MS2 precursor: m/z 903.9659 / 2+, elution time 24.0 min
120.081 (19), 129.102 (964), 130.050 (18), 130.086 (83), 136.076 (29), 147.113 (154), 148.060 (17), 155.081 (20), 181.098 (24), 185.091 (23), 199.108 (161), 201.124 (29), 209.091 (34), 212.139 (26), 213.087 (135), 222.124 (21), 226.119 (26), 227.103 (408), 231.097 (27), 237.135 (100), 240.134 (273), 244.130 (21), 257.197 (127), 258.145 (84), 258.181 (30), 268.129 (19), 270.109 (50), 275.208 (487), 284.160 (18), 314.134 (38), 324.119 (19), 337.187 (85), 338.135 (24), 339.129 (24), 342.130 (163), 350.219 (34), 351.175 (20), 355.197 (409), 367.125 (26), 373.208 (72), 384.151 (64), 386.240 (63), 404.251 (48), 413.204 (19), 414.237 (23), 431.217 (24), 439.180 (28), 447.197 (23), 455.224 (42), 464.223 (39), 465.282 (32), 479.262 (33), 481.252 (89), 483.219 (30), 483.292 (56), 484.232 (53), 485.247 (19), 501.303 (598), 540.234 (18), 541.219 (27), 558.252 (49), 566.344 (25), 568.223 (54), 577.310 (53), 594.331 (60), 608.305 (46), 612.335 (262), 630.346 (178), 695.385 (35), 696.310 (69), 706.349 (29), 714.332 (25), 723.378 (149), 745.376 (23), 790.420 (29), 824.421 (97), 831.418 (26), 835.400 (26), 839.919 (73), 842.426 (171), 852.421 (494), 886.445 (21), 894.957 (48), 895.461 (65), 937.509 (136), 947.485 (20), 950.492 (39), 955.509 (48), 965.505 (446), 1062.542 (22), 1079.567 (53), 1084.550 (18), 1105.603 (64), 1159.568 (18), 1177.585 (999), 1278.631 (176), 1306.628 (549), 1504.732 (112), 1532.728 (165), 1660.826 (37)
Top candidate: [Acetyl]-ANPRIEELPDEPEKK
Est. probability: 0.99
Monoisotopic mass: 1805.9159 Da
Precursor mass error: +0.7 ppm
Intensity explained: 85%
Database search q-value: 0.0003
Neutral mass: 1805.917 Da
Identified fragments: {"1177.585": "b10+", "129.102": "y1-H2O+", "501.303": "y4+", "1306.628": "b11+", "852.421": "b7+", "275.208": "y2+", "965.505": "b8+", "355.197": "PEK internal", "227.103": "EP internal", "240.134": "EK-H2O internal", "612.335": "y5-H2O+", "630.346": "y5+", "1278.631": "a11+", "842.426": "y7+", "1532.728": "b13+", "342.130": "PDE internal", "199.108": "EP-CO internal", "147.113": "y1+", "723.378": "b6+", "937.509": "a8+", "213.087": "PD internal", "257.197": "y2-H2O+", "1504.732": "a13+", "824.421": "y7-H2O+", "481.252": "b4+", "337.187": "PEK-H2O internal", "258.145": "EK internal", "130.086": "y1-NH3+", "895.461": "precursor-H2O++ 13C", "386.240": "y3-H2O+", "594.331": "b5+", "483.292": "y4-H2O+", "568.223": "PDEPE internal", "577.310": "b5-NH3+", "894.957": "precursor-H2O++", "955.509": "y8+", "404.251": "y3+", "464.223": "b4-NH3+", "1660.826": "b14+", "695.385": "a6+", "209.091": "EP-H2O internal", "258.181": "y2-NH3+", "706.349": "b6-NH3+", "790.420": "y13++", "439.180": "PDEP internal", "835.400": "b7-NH3+", "566.344": "a5+", "745.376": "y6+", "185.091": "PD-CO internal", "324.119": "PDE-H2O internal", "413.204": "y7-NH3++", "1084.550": "y9+", "1159.568": "b10-H2O+"}

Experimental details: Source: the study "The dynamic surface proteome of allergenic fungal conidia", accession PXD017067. Sample conditions: organism: Alternaria alternata; material: resting conidia. The peptides result from digestion with trypsin. Tandem mass spectra were obtained on Q Exactive.